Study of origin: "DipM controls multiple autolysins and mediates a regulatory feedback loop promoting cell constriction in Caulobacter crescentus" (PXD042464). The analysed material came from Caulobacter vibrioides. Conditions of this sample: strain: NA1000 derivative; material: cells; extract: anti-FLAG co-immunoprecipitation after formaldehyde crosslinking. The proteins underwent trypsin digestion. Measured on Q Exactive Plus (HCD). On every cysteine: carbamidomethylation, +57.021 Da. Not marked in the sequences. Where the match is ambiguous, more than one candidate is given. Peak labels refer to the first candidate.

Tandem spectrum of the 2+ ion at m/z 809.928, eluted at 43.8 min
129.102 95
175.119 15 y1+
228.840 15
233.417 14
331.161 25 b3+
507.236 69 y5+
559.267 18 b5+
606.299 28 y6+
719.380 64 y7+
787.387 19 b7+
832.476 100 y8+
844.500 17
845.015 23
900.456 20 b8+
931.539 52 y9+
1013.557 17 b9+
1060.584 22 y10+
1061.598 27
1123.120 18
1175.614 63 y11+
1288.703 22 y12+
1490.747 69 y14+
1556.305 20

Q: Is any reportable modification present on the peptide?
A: Negative.

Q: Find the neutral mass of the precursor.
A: It is 1617.841 Da, since (m/z − 1.00728) × 2 gives that value.

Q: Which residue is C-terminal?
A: R, that is, arginine.

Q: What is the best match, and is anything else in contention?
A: KSDIDEVILVGGMSR 99%

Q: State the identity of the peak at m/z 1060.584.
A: Identity of m/z 1060.584: y10+ - the last 10 residues (EVILVGGMSR), charge 1+.